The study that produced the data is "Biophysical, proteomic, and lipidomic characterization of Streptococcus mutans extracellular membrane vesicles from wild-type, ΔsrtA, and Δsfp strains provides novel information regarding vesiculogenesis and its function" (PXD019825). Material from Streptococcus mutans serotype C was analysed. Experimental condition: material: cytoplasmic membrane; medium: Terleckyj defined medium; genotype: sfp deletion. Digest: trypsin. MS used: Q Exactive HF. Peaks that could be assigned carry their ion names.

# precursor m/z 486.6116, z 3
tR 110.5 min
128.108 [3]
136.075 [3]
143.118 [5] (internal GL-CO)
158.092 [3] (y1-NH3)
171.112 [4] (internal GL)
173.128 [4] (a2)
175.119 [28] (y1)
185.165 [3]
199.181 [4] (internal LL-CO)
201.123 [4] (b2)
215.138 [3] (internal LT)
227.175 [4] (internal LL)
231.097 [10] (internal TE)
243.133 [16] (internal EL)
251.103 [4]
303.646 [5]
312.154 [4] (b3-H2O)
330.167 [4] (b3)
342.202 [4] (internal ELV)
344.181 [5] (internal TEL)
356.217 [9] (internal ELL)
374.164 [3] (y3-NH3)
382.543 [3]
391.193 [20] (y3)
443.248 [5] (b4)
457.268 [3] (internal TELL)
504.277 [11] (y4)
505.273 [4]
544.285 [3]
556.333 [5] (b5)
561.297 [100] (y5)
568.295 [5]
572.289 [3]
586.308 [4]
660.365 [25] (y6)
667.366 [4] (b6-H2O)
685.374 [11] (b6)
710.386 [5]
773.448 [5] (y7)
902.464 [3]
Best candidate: VTELLELVGLTDR (confidence 99%)
Modifications: none | Chemical formula: C64H112N16O22 | Calculated mass: 1456.8137 Da | Error: -0.5 ppm | Intensity explained: 86% | From protein: Methionine import ATP-binding protein MetN (metN, Q93DA2) | Position in protein: 130-142 | Protein's organism: Streptococcus mutans | Order taken from the database: V1-T2, T11-D12